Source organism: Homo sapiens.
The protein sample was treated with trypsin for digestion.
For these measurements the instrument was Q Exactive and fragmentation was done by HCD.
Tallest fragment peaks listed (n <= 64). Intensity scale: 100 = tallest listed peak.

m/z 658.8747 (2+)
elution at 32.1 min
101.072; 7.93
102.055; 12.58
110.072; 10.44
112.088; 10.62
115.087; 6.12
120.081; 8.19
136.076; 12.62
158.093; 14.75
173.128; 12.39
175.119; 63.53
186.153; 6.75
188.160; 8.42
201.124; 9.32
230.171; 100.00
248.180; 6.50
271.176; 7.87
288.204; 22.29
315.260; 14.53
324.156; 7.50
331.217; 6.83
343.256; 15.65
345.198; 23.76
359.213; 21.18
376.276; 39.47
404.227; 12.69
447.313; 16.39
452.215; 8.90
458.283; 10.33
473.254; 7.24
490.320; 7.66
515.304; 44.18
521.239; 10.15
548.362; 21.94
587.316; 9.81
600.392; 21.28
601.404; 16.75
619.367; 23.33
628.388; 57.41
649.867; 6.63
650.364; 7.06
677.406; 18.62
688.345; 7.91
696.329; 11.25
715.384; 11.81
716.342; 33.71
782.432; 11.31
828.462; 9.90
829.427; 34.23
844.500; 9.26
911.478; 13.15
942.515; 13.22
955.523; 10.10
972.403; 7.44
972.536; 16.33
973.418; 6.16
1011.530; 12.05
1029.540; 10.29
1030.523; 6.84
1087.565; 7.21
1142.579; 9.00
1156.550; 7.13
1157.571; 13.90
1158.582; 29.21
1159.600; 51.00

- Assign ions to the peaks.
  101.072 (imm Q); 102.055 (imm E); 112.088 (imm R-NH3); 158.093 (y1-NH3); 175.119 (y1); 230.171 (intact tag); 271.176 (y2-NH3); 288.204 (y2); 345.198 (b1); 473.254 (b2); 601.404 (y5); 649.867 (parent-H2O²⁺); 650.364 (parent-NH3²⁺); 688.345 (a5); 716.342 (b5); 829.427 (b6); 844.500 (y8); 942.515 (b7); 955.523 (y9-NH3); 1011.530 (b8-H2O); 1029.540 (b8)

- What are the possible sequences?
  (+229.16)-DQGGELLSLR (confidence 99%)
Another precursor seems to contribute: (+229.16)-IFEYETQR (2+, m/z 657.85): 404.227 (y3); 619.367 (b3); 696.329 (y5); 782.432 (b4); 911.478 (b5)